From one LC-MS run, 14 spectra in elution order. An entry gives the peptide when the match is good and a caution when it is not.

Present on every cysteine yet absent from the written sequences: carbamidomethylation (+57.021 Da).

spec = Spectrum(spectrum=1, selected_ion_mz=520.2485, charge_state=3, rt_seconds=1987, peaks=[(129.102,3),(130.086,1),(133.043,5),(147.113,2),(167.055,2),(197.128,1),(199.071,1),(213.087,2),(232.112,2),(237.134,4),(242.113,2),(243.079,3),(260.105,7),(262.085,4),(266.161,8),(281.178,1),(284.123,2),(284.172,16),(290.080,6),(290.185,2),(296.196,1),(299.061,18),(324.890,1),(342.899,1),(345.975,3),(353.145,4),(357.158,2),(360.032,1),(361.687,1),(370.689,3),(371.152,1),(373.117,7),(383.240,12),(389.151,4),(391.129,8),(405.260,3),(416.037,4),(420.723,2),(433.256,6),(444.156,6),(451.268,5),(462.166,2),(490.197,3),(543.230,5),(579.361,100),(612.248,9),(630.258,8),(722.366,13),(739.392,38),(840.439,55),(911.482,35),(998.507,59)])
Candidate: VCETASATCPVVHK
Probability: 0.99
Alternative assignments: -
What each peak is:
y1 +K: 147.113
y2 +H: 284.172
y3 +V: 383.240
y5 +PV: 579.361
y5^2: 290.185
y6 +C: 739.392
y7 +T: 840.439
y7^2: 420.723
y8 +A: 911.482
y9 +S: 998.507
b2 +VC: 260.105
b3 +E: 389.151
b4 +T: 490.197
y1-H2O: 129.102
y1-NH3: 130.086
y2-H2O: 266.161
y6-NH3: 722.366
y6-NH3^2: 361.687
b6-H2O: 630.258
a2: 232.112
PV internal: 197.128
VH internal: 237.134
TC internal: 262.085
CE internal: 290.080
PVV internal: 296.196
CPV internal: 357.158
CET-H2O internal: 373.117
CET internal: 391.129
PVVH internal: 433.256
CETA internal: 462.166
immonium C(cam): 133.043

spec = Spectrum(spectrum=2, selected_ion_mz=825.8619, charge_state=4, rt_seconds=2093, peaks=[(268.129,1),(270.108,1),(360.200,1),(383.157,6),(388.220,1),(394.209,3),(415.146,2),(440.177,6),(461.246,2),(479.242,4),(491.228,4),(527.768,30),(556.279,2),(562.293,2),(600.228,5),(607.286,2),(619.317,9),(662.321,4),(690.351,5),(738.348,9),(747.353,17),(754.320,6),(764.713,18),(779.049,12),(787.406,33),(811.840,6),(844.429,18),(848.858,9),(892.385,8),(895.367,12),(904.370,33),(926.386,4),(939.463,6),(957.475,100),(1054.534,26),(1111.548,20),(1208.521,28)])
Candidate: no reliable match

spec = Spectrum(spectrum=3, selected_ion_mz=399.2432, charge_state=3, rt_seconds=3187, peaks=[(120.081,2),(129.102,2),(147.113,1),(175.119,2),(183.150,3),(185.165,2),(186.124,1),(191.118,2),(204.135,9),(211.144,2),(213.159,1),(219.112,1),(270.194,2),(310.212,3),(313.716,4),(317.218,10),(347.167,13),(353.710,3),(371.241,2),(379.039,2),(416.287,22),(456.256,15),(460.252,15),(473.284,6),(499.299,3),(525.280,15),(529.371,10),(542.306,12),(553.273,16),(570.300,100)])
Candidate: RLEGNPIVLGK
Probability: 0.99
Alternative assignments: -
What each peak is:
y1 +K: 147.113
y2 +G: 204.135
y3 +L: 317.218
y4 +V: 416.287
y5 +I: 529.371
y6^2 +P: 313.716
b2 +RL: 270.194
b4 +EG: 456.256
b5 +N: 570.300
y1-H2O: 129.102
y2-H2O: 186.124
b3-H2O^2: 191.118
b5-NH3: 553.273
a3: 371.241
a5: 542.306
PI-CO internal: 183.150
IV-CO internal: 185.165
PI internal: 211.144
IV internal: 213.159
PIV internal: 310.212

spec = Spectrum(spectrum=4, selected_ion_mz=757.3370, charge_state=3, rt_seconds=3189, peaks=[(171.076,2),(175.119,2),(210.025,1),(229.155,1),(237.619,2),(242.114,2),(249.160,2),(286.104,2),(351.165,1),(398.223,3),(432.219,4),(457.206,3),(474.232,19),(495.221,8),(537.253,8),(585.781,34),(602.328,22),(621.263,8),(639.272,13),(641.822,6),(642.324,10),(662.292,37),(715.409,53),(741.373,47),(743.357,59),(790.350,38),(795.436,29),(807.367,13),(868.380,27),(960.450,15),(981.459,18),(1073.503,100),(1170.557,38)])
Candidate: GSP(+15.99)GPSGTP(+15.99)GDTGPP(+15.99)GLQGMP(+15.99)GER
Probability: 0.30
Alternative assignments: GSPGP(+15.99)SGTP(+15.99)GDTGPP(+15.99)GLQGMP(+15.99)GER 0.10
What each peak is for the first candidate:
y1 +R: 175.119
y4 +P(+15.99)GE: 474.232
y4^2: 237.619
y6 +GM: 662.292
y7 +Q: 790.350
y9 +GL: 960.450
y10 +P(+15.99): 1073.503
y10^2: 537.253
y11 +P: 1170.557
y11^2: 585.781
y16^2: 807.367
y4-NH3: 457.206
b8-H2O: 639.272
P(+15.99)G internal: 171.076
GPS internal: 242.114
P(+15.99)GD internal: 286.104

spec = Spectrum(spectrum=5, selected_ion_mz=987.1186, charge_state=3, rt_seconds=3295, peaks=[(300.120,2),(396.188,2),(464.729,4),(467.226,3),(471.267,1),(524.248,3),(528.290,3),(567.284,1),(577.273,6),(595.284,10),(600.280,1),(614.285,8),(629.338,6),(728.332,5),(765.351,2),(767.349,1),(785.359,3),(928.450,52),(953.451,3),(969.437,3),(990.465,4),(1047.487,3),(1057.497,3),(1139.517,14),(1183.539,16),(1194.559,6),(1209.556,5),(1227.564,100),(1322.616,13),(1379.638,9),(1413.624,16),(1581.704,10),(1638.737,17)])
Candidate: GPP(+15.99)GAAGAP(+15.99)GPQGFQGPAGEP(+15.99)GEP(+15.99)GQTGPAGAR
Probability: 0.35
Alternative assignments: -
What each peak is:
y5: 471.267
y6 +G: 528.290
y7 +T: 629.338
b5: 396.188
b6 +A: 467.226
b7 +G: 524.248
b8 +A: 595.284
b10 +P(+15.99)G: 765.351
b12 +PQ: 990.465
b13 +G: 1047.487
b14 +F: 1194.559
b15 +Q: 1322.616
b16 +G: 1379.638
y13-NH3: 1209.556
b8-H2O: 577.273
GEP(+15.99) internal: 300.120
P(+15.99)GPQGF internal: 600.280

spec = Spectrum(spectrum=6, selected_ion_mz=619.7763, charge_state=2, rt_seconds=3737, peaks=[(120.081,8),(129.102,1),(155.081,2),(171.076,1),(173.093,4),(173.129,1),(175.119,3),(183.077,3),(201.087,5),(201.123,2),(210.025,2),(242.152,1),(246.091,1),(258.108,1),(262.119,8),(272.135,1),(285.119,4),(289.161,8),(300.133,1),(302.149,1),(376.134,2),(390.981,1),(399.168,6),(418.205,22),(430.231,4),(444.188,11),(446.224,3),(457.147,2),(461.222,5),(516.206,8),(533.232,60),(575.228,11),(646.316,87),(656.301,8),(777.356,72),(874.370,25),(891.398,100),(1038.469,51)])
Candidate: EAFNMIDQ(+0.98)NR
Probability: 0.98
Alternative assignments: -
What each peak is:
y1 +R: 175.119
y2 +N: 289.161
y3 +Q(+0.98): 418.205
y4 +D: 533.232
y5 +I: 646.316
y6 +M: 777.356
y7 +N: 891.398
y8 +F: 1038.469
b2 +EA: 201.087
y2-NH3: 272.135
y4-NH3: 516.206
y7-NH3: 874.370
b2-H2O: 183.077
b4-H2O: 444.188
b5-H2O: 575.228
a2: 173.093
NM internal: 246.091
FN internal: 262.119
immonium F: 120.081

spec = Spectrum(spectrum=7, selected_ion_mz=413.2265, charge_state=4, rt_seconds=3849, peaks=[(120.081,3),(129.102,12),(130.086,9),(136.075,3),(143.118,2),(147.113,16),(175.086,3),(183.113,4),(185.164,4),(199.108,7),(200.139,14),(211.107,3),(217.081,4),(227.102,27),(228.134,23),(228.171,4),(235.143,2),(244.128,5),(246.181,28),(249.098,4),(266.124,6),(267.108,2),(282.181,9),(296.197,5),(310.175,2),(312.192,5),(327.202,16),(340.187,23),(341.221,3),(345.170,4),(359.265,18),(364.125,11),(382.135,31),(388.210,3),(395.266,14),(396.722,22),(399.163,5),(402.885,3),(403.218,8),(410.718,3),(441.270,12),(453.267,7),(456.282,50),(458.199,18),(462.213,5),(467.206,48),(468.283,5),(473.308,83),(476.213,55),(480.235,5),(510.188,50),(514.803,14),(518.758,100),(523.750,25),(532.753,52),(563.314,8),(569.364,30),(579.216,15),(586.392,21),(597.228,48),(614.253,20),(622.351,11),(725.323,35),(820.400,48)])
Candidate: DEHQSKPEILNLVK
Probability: 0.99
Alternative assignments: -
What each peak is:
y1 +K: 147.113
y2 +V: 246.181
y3 +L: 359.265
y4 +N: 473.308
y5 +L: 586.392
b3 +DEH: 382.135
b5 +QS: 597.228
b6 +K: 725.323
b8^2 +PE: 476.213
b9^2 +I: 532.753
y1-H2O: 129.102
y1-NH3: 130.086
y2-H2O: 228.171
y4-NH3: 456.282
y5-NH3: 569.364
b3-H2O: 364.125
b5-H2O: 579.216
b8-H2O^2: 467.206
b9-H2O^2: 523.750
a2: 217.081
PE-CO internal: 199.108
LN-CO internal: 200.139
PE internal: 227.102
LN internal: 228.134
EH-H2O internal: 249.098
HQ internal: 266.124
EH internal: 267.108
NLV internal: 327.202
PEI internal: 340.187
ILN internal: 341.221
KPEI internal: 468.283

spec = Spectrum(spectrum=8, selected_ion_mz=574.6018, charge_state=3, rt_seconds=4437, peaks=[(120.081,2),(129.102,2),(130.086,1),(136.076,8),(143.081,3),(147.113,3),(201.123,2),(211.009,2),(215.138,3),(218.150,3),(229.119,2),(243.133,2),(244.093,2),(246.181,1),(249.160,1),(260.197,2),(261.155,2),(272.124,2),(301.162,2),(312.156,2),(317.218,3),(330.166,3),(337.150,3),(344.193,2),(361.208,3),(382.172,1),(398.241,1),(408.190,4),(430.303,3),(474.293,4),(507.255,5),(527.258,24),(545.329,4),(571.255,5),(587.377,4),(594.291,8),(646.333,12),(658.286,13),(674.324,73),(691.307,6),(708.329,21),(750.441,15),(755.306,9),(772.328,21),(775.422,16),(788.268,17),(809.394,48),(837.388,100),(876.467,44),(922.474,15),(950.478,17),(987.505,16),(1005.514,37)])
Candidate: (+43.01)-TRPEFYLNSYM(+15.99)NK
Probability: 0.85
Alternative assignments: -
What each peak is:
y1 +K: 147.113
y2 +N: 261.155
y3 +M(+15.99): 408.190
y4 +Y: 571.255
y5 +S: 658.286
y6 +N: 772.328
b2 +(+43.01)-TR: 301.162
b4 +PE: 527.258
b5 +F: 674.324
b6 +Y: 837.388
b7 +L: 950.478
y1-H2O: 129.102
y1-NH3: 130.086
y3-CH4SO: 344.193
y4-CH4SO: 507.255
y5-CH4SO: 594.291
y6-CH4SO: 708.329
y6-NH3: 755.306
a5: 646.333
a6: 809.394
a7: 922.474
immonium F: 120.081
immonium Y: 136.076

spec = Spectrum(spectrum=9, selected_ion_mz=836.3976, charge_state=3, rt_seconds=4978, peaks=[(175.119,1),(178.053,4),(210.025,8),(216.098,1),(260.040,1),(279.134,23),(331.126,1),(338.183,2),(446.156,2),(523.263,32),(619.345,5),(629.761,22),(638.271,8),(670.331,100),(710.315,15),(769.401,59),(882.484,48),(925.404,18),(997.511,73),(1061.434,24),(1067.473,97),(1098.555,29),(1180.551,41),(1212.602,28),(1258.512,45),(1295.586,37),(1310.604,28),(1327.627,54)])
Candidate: GEEGTHVGSAAALDNTDLVFGQYR
Probability: 0.99
Alternative assignments: -
What each peak is:
y1 +R: 175.119
y2 +Y: 338.183
y4 +GQ: 523.263
y5 +F: 670.331
y6 +V: 769.401
y7 +L: 882.484
y8 +D: 997.511
y9 +T: 1098.555
y10 +N: 1212.602
y11 +D: 1327.627
b7: 710.315
b10 +GSA: 925.404
b12 +AA: 1067.473
b13 +L: 1180.551
b14 +D: 1295.586
y11-NH3: 1310.604
NT internal: 216.098
DNT internal: 331.126

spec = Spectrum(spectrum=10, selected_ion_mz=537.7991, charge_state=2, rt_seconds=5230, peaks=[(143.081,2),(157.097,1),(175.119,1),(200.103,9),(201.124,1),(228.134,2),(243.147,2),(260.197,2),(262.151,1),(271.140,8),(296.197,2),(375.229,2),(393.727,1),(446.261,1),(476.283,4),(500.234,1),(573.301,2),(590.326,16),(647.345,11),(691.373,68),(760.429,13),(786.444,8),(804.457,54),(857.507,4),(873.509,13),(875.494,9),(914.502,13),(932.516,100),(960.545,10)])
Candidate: (+43.01)-VGALTNTLSR
Probability: 0.85
Alternative assignments: -
What each peak is:
y1 +R: 175.119
y2 +S: 262.151
y4 +TL: 476.283
y5 +N: 590.326
y6 +T: 691.373
y7 +L: 804.457
y8 +A: 875.494
y9 +G: 932.516
b1 +(+43.01)-V: 143.081
b2 +G: 200.103
b3 +A: 271.140
y5-NH3: 573.301
y7-H2O: 786.444
y7-H2O^2: 393.727
y9-H2O: 914.502
a3: 243.147
LS internal: 201.124

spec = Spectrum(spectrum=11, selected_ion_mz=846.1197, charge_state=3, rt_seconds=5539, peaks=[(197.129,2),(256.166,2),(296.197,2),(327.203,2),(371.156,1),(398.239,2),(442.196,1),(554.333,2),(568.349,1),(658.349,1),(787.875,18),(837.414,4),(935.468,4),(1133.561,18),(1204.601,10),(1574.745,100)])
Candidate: AIAIAAGVPVVPGTDAPITSLHEAHE
Probability: 0.90
Alternative assignments: -
What each peak is:
y10: 1133.561
y11 +A: 1204.601
y15: 1574.745
y15^2: 787.875
y16^2 +V: 837.414
y18^2 +PV: 935.468
b3 +AIA: 256.166
b7: 568.349
VP internal: 197.129
VPV internal: 296.197
AIAA internal: 327.203
PGTD internal: 371.156
PGTDA internal: 442.196

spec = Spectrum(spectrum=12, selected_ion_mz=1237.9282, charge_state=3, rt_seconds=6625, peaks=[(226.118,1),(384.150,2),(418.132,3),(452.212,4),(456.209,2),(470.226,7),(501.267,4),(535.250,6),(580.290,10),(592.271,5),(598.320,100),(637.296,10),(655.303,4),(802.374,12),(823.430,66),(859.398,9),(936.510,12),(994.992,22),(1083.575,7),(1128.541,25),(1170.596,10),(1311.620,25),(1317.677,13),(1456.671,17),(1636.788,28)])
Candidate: TGDAGPVGPP(+15.99)GP(+15.99)P(+15.99)GPPGP(+15.99)PGPPSAGFDFSFLPQPPQEK
Probability: 0.05
Alternative assignments: TGDAGPVGP(+15.99)P(+15.99)GPP(+15.99)GPPGP(+15.99)PGPPSAGFDFSFLPQPPQEK 0.05; TGDAGPVGP(+15.99)P(+15.99)GP(+15.99)PGPPGPP(+15.99)GPPSAGFDFSFLPQPPQEK 0.05; TGDAGPVGPP(+15.99)GP(+15.99)PGPP(+15.99)GP(+15.99)PGPPSAGFDFSFLPQPPQEK 0.05
What each peak is for the first candidate:
y4: 501.267
y5 +P: 598.320
y7 +PQ: 823.430
y8 +L: 936.510
y9 +F: 1083.575
y10 +S: 1170.596
y11 +F: 1317.677
y14 +GFD: 1636.788
y18^2: 994.992
y21^2 +P(+15.99)PG: 1128.541
b8: 655.303
b17: 1456.671
b5-H2O: 384.150
b8-H2O: 637.296
PQ internal: 226.118
PPQE internal: 452.212
P(+15.99)P(+15.99)GPPG internal: 535.250

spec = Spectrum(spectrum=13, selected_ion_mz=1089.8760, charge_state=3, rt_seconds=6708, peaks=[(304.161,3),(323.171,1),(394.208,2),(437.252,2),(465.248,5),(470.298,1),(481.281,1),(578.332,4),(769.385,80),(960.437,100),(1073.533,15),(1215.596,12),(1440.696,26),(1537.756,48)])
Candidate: LGSVLLQMTNN(+0.98)TGAELSPPGAAALPGVSGSGDER
Probability: 0.25
Alternative assignments: LGSVLLQMTN(+0.98)NTGAELSPPGAAALPGVSGSGDER 0.25; LGSVLLQ(+0.98)MTNNTGAELSPPGAAALPGVSGSGDER 0.05
What each peak is for the first candidate:
y2 +ER: 304.161
y10: 960.437
y11 +L: 1073.533
y13 +AA: 1215.596
y16 +PGA: 1440.696
y17 +P: 1537.756
y17^2: 769.385
b5: 470.298
PPGA internal: 323.171
PPGAA internal: 394.208
PPGAAA internal: 465.248

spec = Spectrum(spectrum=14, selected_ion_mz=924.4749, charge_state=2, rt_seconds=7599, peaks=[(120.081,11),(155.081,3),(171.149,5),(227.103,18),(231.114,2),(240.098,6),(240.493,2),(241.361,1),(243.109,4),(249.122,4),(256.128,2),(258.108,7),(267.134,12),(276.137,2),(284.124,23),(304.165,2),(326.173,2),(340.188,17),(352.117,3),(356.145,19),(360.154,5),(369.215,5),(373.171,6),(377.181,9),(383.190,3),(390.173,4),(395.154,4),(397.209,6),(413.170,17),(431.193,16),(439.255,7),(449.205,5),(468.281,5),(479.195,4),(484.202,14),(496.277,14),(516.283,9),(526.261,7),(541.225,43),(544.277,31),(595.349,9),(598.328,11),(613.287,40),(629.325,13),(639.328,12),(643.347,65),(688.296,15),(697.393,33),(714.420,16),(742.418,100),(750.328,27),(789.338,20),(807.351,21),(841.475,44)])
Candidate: VVFGPELVSLGPEEQFT
Probability: 0.90
Alternative assignments: -
What each peak is:
y2 +FT: 267.134
y6: 750.328
y7 +G: 807.351
b6: 629.325
b7 +L: 742.418
b8 +V: 841.475
y2-H2O: 249.122
y3-H2O: 377.181
y7-H2O: 789.338
a2: 171.149
a7: 714.420
GPE internal: 284.124
VFG internal: 304.165
PEL internal: 340.188
PEE internal: 356.145
GPEL internal: 397.209
FGPE internal: 431.193
PELV internal: 439.255
PEEQ internal: 484.202
immonium F: 120.081

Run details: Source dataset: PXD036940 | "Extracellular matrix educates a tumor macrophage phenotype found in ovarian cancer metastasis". Derived from Homo sapiens. Decellularized tissue sections; ECM enriched, solubilized in 8 M urea, reduced, alkylated, Lys-C and trypsin digested; label-free nanoUPLC-MS/MS (Orbitrap), Mascot search. Sample details: clinical group: ovarian cancer metastasis; extract: ECM enrichment, urea solubilization, trypsin digest. The proteins had been digested by trypsin. Measurements were performed with Q Exactive as the instrument.